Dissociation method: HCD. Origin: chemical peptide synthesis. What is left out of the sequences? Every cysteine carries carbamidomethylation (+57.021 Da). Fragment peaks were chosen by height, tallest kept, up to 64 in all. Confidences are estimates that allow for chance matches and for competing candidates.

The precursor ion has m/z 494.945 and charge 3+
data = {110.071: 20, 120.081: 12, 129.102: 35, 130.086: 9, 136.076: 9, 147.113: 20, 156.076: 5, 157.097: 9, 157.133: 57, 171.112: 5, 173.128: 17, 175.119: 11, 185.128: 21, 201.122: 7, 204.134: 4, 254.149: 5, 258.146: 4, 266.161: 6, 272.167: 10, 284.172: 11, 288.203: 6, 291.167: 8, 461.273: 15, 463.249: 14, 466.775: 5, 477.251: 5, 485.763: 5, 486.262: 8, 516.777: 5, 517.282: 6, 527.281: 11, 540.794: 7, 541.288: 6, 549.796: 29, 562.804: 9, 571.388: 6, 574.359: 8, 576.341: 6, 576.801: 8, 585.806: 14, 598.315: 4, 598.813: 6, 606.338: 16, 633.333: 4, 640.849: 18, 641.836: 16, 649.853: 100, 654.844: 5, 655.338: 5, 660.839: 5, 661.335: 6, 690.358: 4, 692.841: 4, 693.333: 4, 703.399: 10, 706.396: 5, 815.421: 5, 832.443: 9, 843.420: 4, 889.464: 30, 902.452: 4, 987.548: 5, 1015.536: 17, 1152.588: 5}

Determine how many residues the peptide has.
13 amino acid residues.

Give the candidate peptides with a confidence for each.
ALSLGCQRVTLHK
Match probability: 0.99

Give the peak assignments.
110.071 immonium H, 129.102 y(1)-H2O, 130.086 y(1)-NH3, 147.113 y(1), 157.133 a(2), 171.112 internal LG, 173.128 internal LS-CO, 185.128 b(2), 201.122 internal LS, 254.149 b(3)-H2O, 258.146 internal SLG, 266.161 y(2)-H2O, 284.172 y(2), 540.794 y(9)-H2O++, 541.288 y(9)-NH3++, 549.796 y(9)++, 606.338 y(10)++, 640.849 y(11)-H2O++, 649.853 y(11)++, 706.396 y(12)++

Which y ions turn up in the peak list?
y1, y2, y9, y10, y11 and y12.

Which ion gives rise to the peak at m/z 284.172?
The peak at m/z 284.172 is the ion y(2), which here means the last 2 residues (HK), charge 1+.